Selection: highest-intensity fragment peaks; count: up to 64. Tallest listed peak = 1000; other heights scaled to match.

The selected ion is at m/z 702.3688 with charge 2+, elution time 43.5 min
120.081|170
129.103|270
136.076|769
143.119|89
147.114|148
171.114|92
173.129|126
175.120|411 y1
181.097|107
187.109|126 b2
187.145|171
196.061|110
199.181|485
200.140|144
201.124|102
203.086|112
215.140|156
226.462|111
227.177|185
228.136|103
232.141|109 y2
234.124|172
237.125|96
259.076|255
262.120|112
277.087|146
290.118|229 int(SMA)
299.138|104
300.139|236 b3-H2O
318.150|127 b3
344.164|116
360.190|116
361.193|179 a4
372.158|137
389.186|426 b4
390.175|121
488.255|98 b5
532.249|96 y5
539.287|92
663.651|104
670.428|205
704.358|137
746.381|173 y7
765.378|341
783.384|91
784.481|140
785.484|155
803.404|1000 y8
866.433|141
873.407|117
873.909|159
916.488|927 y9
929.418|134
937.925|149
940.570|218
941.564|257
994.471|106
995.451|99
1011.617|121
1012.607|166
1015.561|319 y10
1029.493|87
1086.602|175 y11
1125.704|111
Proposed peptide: VSMAVIGTINGEGR (confident, 99%)
Modifications: none; Theoretical neutral mass: 1402.7238 Da; Error: -0.6 ppm; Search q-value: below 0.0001; Neutral mass: 1402.723 Da

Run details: Protease used: trypsin. Acquired with HCD fragmentation.